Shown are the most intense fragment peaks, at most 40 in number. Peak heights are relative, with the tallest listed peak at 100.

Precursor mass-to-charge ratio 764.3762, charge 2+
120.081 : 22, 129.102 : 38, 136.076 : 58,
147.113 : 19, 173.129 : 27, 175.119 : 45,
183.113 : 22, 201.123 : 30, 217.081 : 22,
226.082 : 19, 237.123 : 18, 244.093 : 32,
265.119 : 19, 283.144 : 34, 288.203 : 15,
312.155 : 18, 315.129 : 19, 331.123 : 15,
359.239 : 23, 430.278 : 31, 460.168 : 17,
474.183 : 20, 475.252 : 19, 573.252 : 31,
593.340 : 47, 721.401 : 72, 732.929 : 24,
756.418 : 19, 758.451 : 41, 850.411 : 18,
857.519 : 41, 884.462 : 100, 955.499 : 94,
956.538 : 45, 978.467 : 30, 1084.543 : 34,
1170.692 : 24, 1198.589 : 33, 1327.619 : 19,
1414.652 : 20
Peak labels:
175.119 y1 +R
288.203 y2 +I
359.239 y3 +A
430.278 y4 +A
593.340 y5 +Y
721.401 y6 +Q
884.462 y7 +Y
955.499 y8 +A
1084.543 y9 +E
1198.589 y10 +N
1327.619 y11 +E
1414.652 y12 +S
201.123 b2 +IS
573.252 b5 +ENE
183.113 b2-H2O
312.155 b3-H2O
173.129 a2
217.081 internal-SE
226.082 internal-EN-H2O
244.093 internal-EN
315.129 internal-NEA
331.123 internal-SEN
460.168 internal-SENE
136.076 imm(Y)
Proposed peptides:
1. ISENEAYQYAAIR, probability 0.99
Explained intensity: 66%; Backbone bonds with an ion: 12 of 12; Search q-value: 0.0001; Stretches of unproven order: none

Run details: Protein cleavage by trypsin.